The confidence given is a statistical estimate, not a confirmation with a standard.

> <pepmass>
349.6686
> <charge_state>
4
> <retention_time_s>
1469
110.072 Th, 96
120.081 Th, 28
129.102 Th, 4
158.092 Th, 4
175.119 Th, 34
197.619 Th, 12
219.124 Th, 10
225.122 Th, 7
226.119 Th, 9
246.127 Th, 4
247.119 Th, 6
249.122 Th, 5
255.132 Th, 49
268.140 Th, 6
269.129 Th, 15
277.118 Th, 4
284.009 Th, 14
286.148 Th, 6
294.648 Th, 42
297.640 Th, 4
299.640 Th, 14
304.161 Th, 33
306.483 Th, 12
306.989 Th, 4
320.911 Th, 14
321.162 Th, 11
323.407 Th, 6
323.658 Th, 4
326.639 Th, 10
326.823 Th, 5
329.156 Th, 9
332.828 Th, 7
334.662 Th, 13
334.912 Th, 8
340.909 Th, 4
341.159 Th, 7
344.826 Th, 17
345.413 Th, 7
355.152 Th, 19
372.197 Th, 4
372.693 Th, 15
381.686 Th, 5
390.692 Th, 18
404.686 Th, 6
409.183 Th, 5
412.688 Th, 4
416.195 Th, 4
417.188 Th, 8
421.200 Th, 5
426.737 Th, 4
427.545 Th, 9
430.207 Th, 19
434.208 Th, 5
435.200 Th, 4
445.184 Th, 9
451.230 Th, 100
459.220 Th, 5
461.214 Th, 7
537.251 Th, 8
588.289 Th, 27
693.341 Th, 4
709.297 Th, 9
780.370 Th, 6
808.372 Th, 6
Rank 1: (+43.01)-ERAHDGVHFER - near certain
Modified residues: carbamylation on the N-terminus
Molecular formula: C58H86N22O19
Monoisotopic mass: 1394.6440 Da
Precursor error: +1.0 ppm
Backbone bonds with an ion: 9 of 10
From protein: Phosphoethanolamine/phosphocholine phosphatase (PHOSPHO1, Q8TCT1)
Observed mass: 1394.645 Da
Residues the ladder does not order: E1-R2
Assigned peaks: {"y_1": 175.12, "y_2": 304.16, "y_3": 451.23, "y_3++": 226.12, "y_4": 588.29, "y_4++": 294.65, "y_6++": 372.69, "y_7++": 430.21, "y_8+++": 332.83, "b_2": 329.16, "b_4": 537.25, "b_4++": 269.13, "b_5++": 326.64, "b_6": 709.30, "b_6++": 355.15, "b_7": 808.37, "b_7++": 404.69, "y_1-NH3": 158.09, "y_2-H2O": 286.15, "y_3-NH3": 434.21, "y_7-H2O++": 421.20, "a_3": 372.20, "a_7": 780.37, "precursor-NH3++++": 345.41, "internal-FE-CO": 249.12, "internal-FE": 277.12, "internal-HDGV": 409.18, "Imm-H": 110.07, "Imm-F": 120.08}

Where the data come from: Source species: Homo sapiens. Proteolysis: trypsin. Tandem mass spectra were obtained by HCD.